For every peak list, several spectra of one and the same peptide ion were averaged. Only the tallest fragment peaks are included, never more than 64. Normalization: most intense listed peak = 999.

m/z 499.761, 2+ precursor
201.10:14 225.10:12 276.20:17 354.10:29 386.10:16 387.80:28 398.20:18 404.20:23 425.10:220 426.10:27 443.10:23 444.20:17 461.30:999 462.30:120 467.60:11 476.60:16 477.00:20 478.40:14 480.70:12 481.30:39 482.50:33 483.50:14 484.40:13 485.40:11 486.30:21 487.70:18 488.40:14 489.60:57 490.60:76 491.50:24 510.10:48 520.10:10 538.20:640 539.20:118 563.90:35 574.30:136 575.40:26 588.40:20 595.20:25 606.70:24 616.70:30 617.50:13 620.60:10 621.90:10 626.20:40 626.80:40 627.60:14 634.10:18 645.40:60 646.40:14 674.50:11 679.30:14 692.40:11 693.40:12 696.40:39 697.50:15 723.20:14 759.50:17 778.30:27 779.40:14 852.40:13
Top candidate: Q[-17.0265]LEALGQEK (secure, 99%)
Modifications: cyclisation to pyroglutamate on Q1
Theoretical neutral mass: 997.5080 Da
Intensity explained: 72%
Cleavages seen: 5 of 8
Protein: Keratin, type II cytoskeletal 8 (Krt8, Q10758)
Position in protein: 150-158
Protein's organism: Rattus norvegicus
Residues whose order the peaks leave open: Q1-L2, Q7-K9
What each peak is: 404.20 (y3 +QEK) | 461.30 (y4 +G) | 574.30 (y5 +L) | 645.40 (y6 +A) | 387.80 (y7++ +E) | 354.10 (b3 +Q[-17.0265]LE) | 425.10 (b4 +A) | 538.20 (b5 +L) | 595.20 (b6 +G) | 443.10 (y4-H2O) | 426.10 (b4 13C) | 462.30 (y4 13C) | 539.20 (b5 13C) | 575.40 (y5 13C) | 646.40 (y6 13C)

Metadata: Sample organism: Rattus norvegicus. Fragmentation used: CID. Fragment m/z values are accurate only to about 0.5.